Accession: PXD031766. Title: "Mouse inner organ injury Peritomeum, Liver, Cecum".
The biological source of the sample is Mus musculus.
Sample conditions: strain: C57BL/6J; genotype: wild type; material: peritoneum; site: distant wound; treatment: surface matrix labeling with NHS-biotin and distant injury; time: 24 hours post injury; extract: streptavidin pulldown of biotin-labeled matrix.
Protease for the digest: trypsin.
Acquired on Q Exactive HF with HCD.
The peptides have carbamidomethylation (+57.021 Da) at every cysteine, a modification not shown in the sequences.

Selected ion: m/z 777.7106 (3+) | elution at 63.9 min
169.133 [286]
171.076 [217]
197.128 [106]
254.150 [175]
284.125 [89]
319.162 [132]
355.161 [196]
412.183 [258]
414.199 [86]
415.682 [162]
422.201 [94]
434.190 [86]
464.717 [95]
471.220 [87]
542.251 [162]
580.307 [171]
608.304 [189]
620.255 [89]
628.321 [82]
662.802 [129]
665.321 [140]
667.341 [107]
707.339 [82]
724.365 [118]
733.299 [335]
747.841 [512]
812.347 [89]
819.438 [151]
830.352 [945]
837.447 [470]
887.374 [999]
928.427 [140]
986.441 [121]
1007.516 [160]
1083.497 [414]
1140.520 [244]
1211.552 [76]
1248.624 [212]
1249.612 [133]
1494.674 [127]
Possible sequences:
1. DGLQGPVGLP(ox)GP(ox)AGPVGPP(ox)GEDGDK 75%
2. something unlisted 25%
Neutral mass: 2330.110 Da
Fragment annotation: 169.133 [internal PV-CO]; 171.076 [internal P(ox)G]; 197.128 [internal PV]; 254.150 [internal GPV]; 284.125 [internal P(ox)GP(ox)]; 319.162 [y3]; 355.161 [internal P(ox)GP(ox)A]; 412.183 [internal P(ox)GP(ox)AG]; 414.199 [b4]; 415.682 [y8²⁺]; 434.190 [y4]; 471.220 [b5]; 542.251 [y11²⁺]; 620.255 [y6]; 662.802 [y14²⁺]; 667.341 [b7]; 707.339 [b8-NH3]; 724.365 [b8]; 733.299 [y7]; 747.841 [y16²⁺]; 812.347 [y8-H2O]; 819.438 [b9-H2O]; 830.352 [y8]; 837.447 [b9]; 887.374 [y9]; 986.441 [y10]; 1007.516 [b11]; 1083.497 [y11]; 1140.520 [y12]; 1211.552 [y13]; 1248.624 [b14]; 1494.674 [y16]